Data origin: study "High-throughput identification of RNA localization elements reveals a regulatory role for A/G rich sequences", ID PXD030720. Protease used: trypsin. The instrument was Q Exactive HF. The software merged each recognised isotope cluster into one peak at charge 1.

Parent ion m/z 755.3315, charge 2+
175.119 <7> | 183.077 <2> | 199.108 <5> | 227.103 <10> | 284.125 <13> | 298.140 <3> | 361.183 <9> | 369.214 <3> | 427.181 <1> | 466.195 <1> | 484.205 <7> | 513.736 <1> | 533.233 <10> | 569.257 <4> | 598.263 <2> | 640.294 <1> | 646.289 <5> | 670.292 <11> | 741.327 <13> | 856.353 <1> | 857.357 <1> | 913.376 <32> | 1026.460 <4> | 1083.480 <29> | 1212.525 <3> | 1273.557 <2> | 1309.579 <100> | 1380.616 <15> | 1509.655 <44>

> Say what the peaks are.
175.119 y1 | 361.183 y3 | 533.233 y5 | 670.292 y6 | 741.327 y7 | 856.353 y8 | 913.376 y9 | 1026.460 y10 | 513.736 y10^2 | 1083.480 y11 | 1212.525 y12 | 1309.579 y13 | 1380.616 y14 | 298.140 b3 | 427.181 b4 | 484.205 b5 | 646.289 y13-18^2 | 183.077 b2-18 | 466.195 b5-18 | 1509.655 parent | 199.108 int PE-28 | 227.103 int PE | 284.125 int PEG | 569.257 int PEGLGD

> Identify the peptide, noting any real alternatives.
(ac)-SAPEGLGDAHGDADR
Estimated confidence: confident, 99%

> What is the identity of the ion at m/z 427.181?
The signal at m/z 427.181 is annotated b4: the first 4 residues (SAPE), charge 1+.

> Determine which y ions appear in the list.
y1, y3, y5, y6, y7, y8, y9, y10, y11, y12, y13 and y14.

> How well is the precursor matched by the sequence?
-0.5 ppm, based on a calculated m/z of 755.3319.